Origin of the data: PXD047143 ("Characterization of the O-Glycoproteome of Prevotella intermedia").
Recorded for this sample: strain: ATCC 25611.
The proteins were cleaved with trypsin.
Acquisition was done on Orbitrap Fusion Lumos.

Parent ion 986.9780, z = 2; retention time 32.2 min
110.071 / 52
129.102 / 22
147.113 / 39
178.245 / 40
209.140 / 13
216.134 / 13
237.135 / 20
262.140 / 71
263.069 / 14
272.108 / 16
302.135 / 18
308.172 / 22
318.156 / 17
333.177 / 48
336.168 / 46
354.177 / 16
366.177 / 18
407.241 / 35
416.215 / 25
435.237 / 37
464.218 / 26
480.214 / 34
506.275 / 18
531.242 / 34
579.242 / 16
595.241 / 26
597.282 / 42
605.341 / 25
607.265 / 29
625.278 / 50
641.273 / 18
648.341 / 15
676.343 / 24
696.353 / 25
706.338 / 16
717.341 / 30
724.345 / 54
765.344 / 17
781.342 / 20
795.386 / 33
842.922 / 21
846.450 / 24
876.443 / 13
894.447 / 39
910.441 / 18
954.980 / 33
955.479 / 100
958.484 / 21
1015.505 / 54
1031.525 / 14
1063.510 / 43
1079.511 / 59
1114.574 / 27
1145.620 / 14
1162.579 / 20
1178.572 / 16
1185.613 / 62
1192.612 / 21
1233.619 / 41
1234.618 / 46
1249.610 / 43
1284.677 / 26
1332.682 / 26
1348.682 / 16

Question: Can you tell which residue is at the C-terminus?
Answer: K = lysine.

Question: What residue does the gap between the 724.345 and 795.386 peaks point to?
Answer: The gap amounts to 71.041; the matching residue is alanine (A) at residue mass 71.037.

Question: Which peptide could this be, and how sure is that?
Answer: {"ASMPTHVAVGGALSVDM(+15.99)ADK": "99%"}

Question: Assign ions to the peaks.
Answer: [(110.071, "imm H"), (129.102, "y1-H2O"), (147.113, "y1"), (262.140, "y2"), (272.108, "b3-H2O"), (302.135, "internal-SVD"), (308.172, "internal-HVA"), (318.156, "internal-PTH-H2O"), (333.177, "y3"), (336.168, "internal-PTH"), (407.241, "internal-HVAV"), (416.215, "y4-CH4SO"), (435.237, "internal-PTHV"), (480.214, "y4"), (506.275, "internal-PTHVA"), (531.242, "y5-CH4SO"), (595.241, "y5"), (597.282, "a6"), (605.341, "internal-PTHVAV"), (607.265, "b6-H2O"), (625.278, "b6"), (696.353, "a7"), (706.338, "b7-H2O"), (717.341, "y7-CH4SO"), (724.345, "b7"), (781.342, "y7"), (795.386, "b8"), (876.443, "b9-H2O"), (894.447, "b9"), (954.980, "parent-CH4SO 2+"), (958.484, "y10-CH4SO"), (1015.505, "y11-CH4SO"), (1114.574, "y12-CH4SO"), (1178.572, "y12"), (1185.613, "y13-CH4SO"), (1192.612, "b13"), (1249.610, "y13"), (1284.677, "y14-CH4SO"), (1348.682, "y14")]